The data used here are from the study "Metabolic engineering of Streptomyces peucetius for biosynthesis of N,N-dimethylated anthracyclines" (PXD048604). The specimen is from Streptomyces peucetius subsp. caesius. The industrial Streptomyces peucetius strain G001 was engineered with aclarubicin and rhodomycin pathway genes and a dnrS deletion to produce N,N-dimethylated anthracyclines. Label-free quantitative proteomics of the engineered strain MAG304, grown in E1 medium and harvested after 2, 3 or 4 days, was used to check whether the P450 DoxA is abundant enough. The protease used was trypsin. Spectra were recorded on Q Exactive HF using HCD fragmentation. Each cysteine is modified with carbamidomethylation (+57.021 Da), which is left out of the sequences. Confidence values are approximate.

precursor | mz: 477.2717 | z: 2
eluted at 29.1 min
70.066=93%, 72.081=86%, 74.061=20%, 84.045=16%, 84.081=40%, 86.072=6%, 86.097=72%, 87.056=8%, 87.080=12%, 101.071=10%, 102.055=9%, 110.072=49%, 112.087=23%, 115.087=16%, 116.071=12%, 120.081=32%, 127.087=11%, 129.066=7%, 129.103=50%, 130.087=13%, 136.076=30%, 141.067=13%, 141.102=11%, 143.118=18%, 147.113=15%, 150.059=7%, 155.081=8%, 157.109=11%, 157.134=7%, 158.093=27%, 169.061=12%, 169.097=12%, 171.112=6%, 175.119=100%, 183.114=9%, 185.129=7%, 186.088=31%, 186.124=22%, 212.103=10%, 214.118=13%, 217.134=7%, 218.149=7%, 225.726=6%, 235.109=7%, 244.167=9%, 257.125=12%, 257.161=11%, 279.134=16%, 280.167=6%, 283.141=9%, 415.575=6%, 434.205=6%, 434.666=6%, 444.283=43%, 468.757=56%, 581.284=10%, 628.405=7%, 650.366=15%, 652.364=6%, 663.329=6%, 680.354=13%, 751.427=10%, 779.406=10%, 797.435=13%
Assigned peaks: 72.081 = Imm-V | 112.087 = Imm-R-NH3 | 120.081 = Imm-F | 136.076 = Imm-Y | 157.109 = y1-H2O | 158.093 = y1-NH3 | 175.119 = y1 | 257.161 = y2-NH3 | 468.757 = prec-NH3²⁺ | 581.284 = b5 | 650.366 = y6 | 663.329 = b6-NH3 | 680.354 = b6 | 797.435 = y7
Leading candidate: RFGYGVVR
Chance of being right: 99%
PTMs: none
Precursor mass error: +4.8 ppm
Intensity explained: 35%
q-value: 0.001
From protein: Methionine aminopeptidase (map, A0ABY6I483)
Protein positions: 193-200
Protein's organism: Streptomyces peucetius
Measured neutral mass: 952.529 Da
Residues the ladder does not order: G3-G5